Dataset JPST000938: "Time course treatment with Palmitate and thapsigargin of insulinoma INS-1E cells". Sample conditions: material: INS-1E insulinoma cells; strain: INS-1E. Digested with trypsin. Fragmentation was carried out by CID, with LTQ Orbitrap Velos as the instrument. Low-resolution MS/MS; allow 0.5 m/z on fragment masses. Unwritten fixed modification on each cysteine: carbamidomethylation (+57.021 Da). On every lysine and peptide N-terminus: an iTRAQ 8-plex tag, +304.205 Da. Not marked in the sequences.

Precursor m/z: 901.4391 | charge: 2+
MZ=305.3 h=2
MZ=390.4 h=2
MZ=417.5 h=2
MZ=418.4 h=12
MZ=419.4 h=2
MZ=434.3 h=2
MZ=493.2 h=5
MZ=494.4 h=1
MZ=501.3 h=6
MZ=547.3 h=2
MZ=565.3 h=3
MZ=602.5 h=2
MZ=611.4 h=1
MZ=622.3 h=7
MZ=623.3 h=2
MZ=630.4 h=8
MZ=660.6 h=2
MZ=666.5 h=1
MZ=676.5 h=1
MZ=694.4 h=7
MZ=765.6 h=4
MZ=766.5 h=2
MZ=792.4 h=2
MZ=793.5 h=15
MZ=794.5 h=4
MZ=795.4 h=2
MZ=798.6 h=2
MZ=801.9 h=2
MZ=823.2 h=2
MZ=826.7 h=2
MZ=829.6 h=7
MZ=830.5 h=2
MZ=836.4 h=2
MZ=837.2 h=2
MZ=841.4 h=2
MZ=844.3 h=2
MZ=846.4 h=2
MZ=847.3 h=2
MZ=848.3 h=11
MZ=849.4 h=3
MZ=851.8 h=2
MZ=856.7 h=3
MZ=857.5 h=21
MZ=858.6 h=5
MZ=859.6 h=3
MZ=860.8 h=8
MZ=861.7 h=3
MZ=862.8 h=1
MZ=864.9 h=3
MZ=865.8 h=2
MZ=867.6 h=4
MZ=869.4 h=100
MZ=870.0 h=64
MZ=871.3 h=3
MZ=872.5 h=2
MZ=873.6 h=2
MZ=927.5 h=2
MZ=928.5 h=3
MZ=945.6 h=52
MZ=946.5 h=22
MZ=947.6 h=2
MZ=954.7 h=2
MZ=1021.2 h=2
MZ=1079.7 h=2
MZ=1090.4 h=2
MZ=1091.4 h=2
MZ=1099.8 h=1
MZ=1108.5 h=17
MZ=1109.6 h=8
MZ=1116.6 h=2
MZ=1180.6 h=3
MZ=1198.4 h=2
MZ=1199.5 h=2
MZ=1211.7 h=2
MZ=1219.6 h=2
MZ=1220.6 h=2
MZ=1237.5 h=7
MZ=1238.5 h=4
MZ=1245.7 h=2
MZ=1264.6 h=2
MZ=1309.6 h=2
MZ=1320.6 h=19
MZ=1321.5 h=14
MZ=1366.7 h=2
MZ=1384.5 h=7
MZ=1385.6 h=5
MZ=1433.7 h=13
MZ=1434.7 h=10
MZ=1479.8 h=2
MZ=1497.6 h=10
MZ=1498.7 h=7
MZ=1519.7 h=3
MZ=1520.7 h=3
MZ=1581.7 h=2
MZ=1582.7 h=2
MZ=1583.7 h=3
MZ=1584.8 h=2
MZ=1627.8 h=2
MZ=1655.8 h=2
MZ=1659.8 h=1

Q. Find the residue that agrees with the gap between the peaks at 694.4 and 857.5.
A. The difference is 163.1, which corresponds to tyrosine (Y), residue mass 163.1.

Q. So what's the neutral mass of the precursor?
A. First m/z − 1.00728, then × 2: 1800.864 Da.

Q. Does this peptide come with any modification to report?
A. Yes, this peptide carries oxidation on M2.

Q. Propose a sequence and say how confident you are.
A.
1) LM(ox)EYPPEENGFR (prob. 0.99)

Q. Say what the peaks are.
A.
- y4, 493.2
- y5 +E, 622.3
- y7 +PE, 848.3
- y8 +P, 945.6
- y9 +Y, 1108.5
- y10 +E, 1237.5
- y11 +M(ox), 1384.5
- b1 +L, 418.4
- b2 +M(ox), 565.3
- b3 +E, 694.4
- b4 +Y, 857.5
- b7 +PPE, 1180.6
- b8 +E, 1309.6
- y8-NH3, 928.5
- y10-NH3, 1220.6
- a4, 829.6
- b1 iso1, 419.4
- y4 iso1, 494.4
- y5 iso1, 623.3
- y7 iso1, 849.4
- b4 iso1, 858.6
- y8 iso1, 946.5
- y9 iso1, 1109.6
- y10 iso1, 1238.5
- y11 iso1, 1385.6

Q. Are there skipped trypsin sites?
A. It has none.

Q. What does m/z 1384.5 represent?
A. The peak at m/z 1384.5 belongs to y11, i.e. the last 11 residues (MEYPPEENGFR), charge 1+.

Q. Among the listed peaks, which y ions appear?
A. y4, y5, y7, y8, y9, y10 and y11.

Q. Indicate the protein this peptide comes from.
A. Autophagy protein 5 (Atg5, Q3MQ06, Rattus norvegicus), residues 172 to 183.